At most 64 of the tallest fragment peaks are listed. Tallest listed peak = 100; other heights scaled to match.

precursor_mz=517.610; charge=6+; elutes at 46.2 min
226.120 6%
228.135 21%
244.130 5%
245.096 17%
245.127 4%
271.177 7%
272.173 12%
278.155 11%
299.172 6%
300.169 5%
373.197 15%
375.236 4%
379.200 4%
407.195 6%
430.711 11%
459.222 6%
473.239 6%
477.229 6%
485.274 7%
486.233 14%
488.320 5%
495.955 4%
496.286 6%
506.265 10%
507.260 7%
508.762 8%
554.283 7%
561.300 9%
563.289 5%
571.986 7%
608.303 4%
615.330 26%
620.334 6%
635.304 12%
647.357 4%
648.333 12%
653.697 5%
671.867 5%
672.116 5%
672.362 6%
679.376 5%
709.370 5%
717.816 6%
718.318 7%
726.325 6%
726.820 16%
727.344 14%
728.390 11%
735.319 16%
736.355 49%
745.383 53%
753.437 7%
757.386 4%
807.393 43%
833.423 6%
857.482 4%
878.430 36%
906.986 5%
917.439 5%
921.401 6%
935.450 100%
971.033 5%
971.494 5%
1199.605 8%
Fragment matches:
y2	272.173
y7++	373.197
internal-PFID	473.239
internal-PTSAK	485.274
y14+++	495.955
y14+++ 13C	496.286
y5	561.300
y16+++	571.986
y12++	615.330
y6	648.333
y13++	679.376
y7	745.383
y16++	857.482
y18-NH3++	971.033
Call: ATPM[Oxidation]PSRPSTTPFIDKKPTSAKPSSTTPR
Match confidence: probable
Elemental formula: C134H222N38O44S
Theoretical neutral mass: 3099.6023 Da
Matched intensity: 23%
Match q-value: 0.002
From protein: Microtubule-associated protein 4 (MAP4, P27816)
Protein positions: 891-919
Species: Homo sapiens
Neutral mass: 3099.616 Da
Order not shown by the fragments: A1-F13, I14-D15, P18-K22, S25-T27, P28-R29

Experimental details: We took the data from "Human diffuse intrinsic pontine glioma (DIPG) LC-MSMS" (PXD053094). The specimen is from Homo sapiens. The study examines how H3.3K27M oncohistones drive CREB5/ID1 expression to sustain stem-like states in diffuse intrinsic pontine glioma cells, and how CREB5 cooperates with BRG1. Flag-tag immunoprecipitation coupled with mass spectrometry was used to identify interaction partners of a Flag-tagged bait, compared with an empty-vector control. Experimental condition: material: anti-Flag immunoprecipitate from whole-cell lysate; extract: Flag affinity pull-down, SDS-PAGE gel bands. Peptides were produced with trypsin as the protease. Instrument: Q Exactive HF, HCD.